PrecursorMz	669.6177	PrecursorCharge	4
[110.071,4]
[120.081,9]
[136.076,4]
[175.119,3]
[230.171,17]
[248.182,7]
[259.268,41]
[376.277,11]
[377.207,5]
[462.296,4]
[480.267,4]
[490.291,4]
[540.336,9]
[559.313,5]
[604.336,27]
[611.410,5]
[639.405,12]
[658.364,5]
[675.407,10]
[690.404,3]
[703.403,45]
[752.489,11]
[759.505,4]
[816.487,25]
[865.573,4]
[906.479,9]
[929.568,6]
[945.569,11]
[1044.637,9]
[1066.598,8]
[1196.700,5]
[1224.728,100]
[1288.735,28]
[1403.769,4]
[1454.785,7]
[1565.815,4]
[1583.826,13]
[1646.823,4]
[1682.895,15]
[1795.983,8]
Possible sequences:
- (+229.16)-M(+15.99)INVLIVEDDPM(+15.99)VGELNK(+229.16)R 99%
Modified residues: a TMT 6/10/11-plex tag on the N-terminus, oxidation on M1, oxidation on M12 and a TMT 6/10/11-plex tag on K18
Chemical formula: C110[13C]8H201N27[15N]2O36S2
Precursor error: -0.8 ppm
Intensity explained: 75%
Backbone bonds with an ion: 11 of 18
From protein: Transcriptional regulatory protein MalR (malR, O05251)
Location: 1-19
Species: Bacillus subtilis
Peak assignments:
* 1224.728 = y9-CH4SO
* 703.403 = b4
* 1288.735 = y9
* 604.336 = b3
* 816.487 = b5
* 230.171 = intact tag
* 1682.895 = y13-CH4SO
* 1583.826 = y12-CH4SO
* 639.405 = b4-CH4SO
* 945.569 = y6
* 752.489 = b5-CH4SO
* 675.407 = a4
* 1044.637 = y7
* 540.336 = b3-CH4SO
* 1795.983 = y14-CH4SO
* 1454.785 = y11-CH4SO
* 929.568 = b6
* 658.364 = y15^3
* 377.207 = b1
* 462.296 = a2
* 490.291 = b2
* 759.505 = y4
* 865.573 = b6-CH4SO
* 175.119 = y1

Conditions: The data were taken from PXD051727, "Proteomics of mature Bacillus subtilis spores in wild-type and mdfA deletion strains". The sample comes from Bacillus subtilis PY79. Experimental condition: strain: PY79; material: mature spores; extract: high pH reversed-phase peptide fraction; fraction: 4. Enzymatic digestion was performed using trypsin. Data were collected on Orbitrap Fusion.